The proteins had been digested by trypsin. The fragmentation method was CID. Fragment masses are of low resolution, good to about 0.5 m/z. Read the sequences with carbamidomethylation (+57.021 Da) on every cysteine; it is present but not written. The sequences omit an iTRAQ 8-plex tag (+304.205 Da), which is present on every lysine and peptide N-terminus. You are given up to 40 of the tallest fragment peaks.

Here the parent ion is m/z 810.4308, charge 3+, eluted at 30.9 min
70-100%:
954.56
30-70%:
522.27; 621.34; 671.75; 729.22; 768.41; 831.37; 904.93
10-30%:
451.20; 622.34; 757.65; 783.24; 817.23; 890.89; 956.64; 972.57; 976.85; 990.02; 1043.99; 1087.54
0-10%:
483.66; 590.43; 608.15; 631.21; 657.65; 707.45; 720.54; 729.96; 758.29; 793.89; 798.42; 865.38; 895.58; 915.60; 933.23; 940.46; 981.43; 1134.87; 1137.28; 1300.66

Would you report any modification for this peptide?
None to report.

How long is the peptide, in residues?
The peptide has 15 residues.

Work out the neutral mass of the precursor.
2428.271 Da = 3 × (m/z − 1.00728).

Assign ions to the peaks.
[(451.20, "y1"), (522.27, "y2"), (621.34, "y3"), (768.41, "y4"), (915.60, "y5"), (972.57, "y6"), (1087.54, "y7"), (1300.66, "y9"), (783.24, "y11++"), (631.21, "b2"), (865.38, "b4"), (483.66, "b5++"), (671.75, "b8++"), (729.22, "b9++"), (757.65, "b10++"), (831.37, "b11++"), (904.93, "b12++"), (954.56, "b13++"), (990.02, "b14++"), (890.89, "y13-H2O++")]

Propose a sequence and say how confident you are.
#1 YYPHTYNVDGFFVAK | 99%

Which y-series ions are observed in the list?
y1, y2, y3, y4, y5, y6, y7, y9 and y11.